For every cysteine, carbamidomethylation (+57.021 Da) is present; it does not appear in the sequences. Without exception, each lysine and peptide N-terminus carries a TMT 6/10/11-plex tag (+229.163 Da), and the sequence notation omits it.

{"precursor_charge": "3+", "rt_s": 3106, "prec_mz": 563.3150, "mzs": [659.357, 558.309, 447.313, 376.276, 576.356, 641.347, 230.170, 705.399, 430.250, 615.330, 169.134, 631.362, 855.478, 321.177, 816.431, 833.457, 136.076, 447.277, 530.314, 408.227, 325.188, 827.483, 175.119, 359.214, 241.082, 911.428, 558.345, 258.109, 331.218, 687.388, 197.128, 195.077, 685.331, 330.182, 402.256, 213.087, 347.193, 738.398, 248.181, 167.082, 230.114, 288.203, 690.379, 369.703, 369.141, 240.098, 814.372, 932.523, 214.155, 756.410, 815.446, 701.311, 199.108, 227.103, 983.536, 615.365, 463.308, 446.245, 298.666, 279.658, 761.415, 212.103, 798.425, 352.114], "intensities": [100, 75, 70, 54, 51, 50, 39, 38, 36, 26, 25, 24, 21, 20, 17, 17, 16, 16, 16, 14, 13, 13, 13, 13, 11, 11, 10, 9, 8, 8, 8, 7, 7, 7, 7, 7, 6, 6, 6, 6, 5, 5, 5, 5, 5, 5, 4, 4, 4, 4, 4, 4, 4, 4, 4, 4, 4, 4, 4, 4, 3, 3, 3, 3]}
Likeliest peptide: EAQTPVQEEAK
Est. probability: 0.99
Next best: none close
Theoretical neutral mass: 1686.9194 Da
Matched intensity: 78%
Cleavages seen: 10 of 10
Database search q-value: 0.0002
Protein's organism: Mus musculus
Specificity: one end was not made by the enzyme
Stretches of unproven order: none
Fragment annotation: int. PV-CO (169.134) | int. PV (197.128) | int. TP (199.108) | int. QT-H2O (212.103) | int. QT (230.114) | intact tag (230.170) | int. QE-H2O (240.098) | int. QE (258.109) | int. PVQ (325.188) | a1 (331.218) | b1 (359.214) | y1 (376.276) | a2 (402.256) | y5-H2O 2+ (408.227) | b2 (430.250) | y2 (447.313) | a3 (530.314) | b3 (558.309) | y3-H2O (558.345) | y3 (576.356) | a4 (631.362) | b4-H2O (641.347) | b4 (659.357) | y4-H2O (687.388) | y4 (705.399) | b5-H2O (738.398) | b5 (756.410) | y5-H2O (815.446) | y5-NH3 (816.431) | a6 (827.483) | y5 (833.457) | b6 (855.478) | y6 (932.523) | b7 (983.536)

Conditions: The biological source of the sample is Mus musculus. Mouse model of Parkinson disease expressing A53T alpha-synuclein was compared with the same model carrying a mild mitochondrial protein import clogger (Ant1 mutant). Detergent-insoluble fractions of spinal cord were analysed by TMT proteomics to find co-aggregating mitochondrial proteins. Conditions of this sample: material: spinal cord, Triton X-100 insoluble fraction; extract: 0.5% Triton X-100 insoluble fraction. Cleavage enzyme: trypsin. Tandem mass spectra were obtained on Orbitrap Fusion Lumos.